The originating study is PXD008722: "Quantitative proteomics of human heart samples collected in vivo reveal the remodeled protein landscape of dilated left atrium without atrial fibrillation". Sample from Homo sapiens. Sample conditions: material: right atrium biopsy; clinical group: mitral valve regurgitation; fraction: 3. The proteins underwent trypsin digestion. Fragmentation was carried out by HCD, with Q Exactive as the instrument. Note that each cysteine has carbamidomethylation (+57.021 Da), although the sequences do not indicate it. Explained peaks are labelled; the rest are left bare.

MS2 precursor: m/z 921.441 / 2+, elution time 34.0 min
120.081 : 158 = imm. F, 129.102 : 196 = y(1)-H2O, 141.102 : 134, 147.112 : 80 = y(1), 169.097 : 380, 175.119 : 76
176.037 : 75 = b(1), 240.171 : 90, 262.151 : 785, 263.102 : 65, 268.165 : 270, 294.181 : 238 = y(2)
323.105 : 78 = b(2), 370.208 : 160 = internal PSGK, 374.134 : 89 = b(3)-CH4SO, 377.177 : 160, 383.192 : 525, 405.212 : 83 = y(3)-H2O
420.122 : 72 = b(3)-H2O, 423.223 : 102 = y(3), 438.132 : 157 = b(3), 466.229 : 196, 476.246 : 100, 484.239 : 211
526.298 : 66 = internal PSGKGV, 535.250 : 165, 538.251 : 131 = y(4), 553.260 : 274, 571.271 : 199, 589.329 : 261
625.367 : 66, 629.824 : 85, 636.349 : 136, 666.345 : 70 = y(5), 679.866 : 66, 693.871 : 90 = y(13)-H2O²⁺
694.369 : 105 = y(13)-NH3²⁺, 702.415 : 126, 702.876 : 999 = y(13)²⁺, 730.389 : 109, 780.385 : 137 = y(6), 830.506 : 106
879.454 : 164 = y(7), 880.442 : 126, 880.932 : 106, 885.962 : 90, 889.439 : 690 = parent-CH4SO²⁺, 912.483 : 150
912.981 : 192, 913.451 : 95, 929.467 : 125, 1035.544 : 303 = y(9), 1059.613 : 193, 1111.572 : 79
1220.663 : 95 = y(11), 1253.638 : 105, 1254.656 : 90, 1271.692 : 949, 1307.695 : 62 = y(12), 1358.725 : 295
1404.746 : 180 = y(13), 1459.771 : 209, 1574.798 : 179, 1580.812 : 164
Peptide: [Formyl]-M[Oxidation]FDPSGKGVVNKDEFK
Est. probability: 90%
Elemental formula: C81H124N20O27S
Calculated monoisotopic mass: 1840.8666 Da
Matched intensity: 37%
Backbone bonds with an ion: 13 of 15
Organism: Homo sapiens